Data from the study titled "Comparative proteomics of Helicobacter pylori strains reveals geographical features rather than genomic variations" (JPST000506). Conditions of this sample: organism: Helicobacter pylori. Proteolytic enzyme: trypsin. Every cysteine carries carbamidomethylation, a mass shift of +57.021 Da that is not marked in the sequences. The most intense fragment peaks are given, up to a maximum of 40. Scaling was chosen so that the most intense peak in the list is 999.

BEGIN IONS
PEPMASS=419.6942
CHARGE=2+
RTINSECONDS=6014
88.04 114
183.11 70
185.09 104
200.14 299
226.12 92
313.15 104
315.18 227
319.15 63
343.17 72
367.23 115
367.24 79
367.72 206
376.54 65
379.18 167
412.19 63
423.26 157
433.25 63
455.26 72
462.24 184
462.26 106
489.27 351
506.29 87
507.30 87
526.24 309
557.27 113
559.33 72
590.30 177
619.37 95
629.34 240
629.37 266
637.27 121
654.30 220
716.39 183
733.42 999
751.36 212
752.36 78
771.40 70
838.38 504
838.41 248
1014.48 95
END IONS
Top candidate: SPQFGM(+15.99)R (high)
Molecular formula: C35H55N11O11S; Precursor mass error: -7.7 ppm; Bond coverage: 4 of 6; Residues the ladder does not order: G5-R7
Identified fragments: 185.09 is b_2 | 313.15 is b_3 | 315.18 is y_3-CH4SO | 319.15 is y_5-NH3++ | 379.18 is y_3 | 526.24 is y_4 | 590.30 is y_5-CH4SO | 637.27 is y_5-NH3 | 654.30 is y_5 | 751.36 is y_6 | 838.38 is precursor